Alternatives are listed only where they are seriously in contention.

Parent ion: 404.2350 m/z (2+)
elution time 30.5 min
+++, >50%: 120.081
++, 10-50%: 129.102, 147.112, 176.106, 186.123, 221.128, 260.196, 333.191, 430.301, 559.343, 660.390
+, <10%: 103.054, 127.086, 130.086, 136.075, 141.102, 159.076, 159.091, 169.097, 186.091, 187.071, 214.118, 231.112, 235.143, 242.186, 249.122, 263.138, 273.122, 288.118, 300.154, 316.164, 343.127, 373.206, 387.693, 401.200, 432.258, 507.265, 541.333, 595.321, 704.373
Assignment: FTEGILK
ID confidence: 99%
Mods: none
Elemental formula: C38H62N8O11
Calculated monoisotopic mass: 806.4538 Da
Precursor error: +2.0 ppm
Intensity explained: 67%
Bonds covered: 5 of 6
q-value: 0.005
Protein match: Hsc70-interacting protein-like isoform X1 (LOC116288312, A0A6P8H644)
Observed mass: 806.455 Da
Specificity: one end was not made by the enzyme
Identified fragments:
147.112,y1
260.196,y2
430.301,y4
559.343,y5
660.390,y6
249.122,b2
129.102,y1-H2O
130.086,y1-NH3
242.186,y2-H2O
541.333,y5-H2O
231.112,b2-H2O
221.128,a2
159.076,int EG-CO
187.071,int EG
288.118,int TEG
300.154,int EGI
401.200,int TEGI
120.081,imm. F

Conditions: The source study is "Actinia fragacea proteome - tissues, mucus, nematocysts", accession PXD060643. Origin (species): Actinia fragacea. Sample details: extract: SDT buffer protein extract, trypsin digest. Enzyme: trypsin. MS instrument: Q Exactive HF.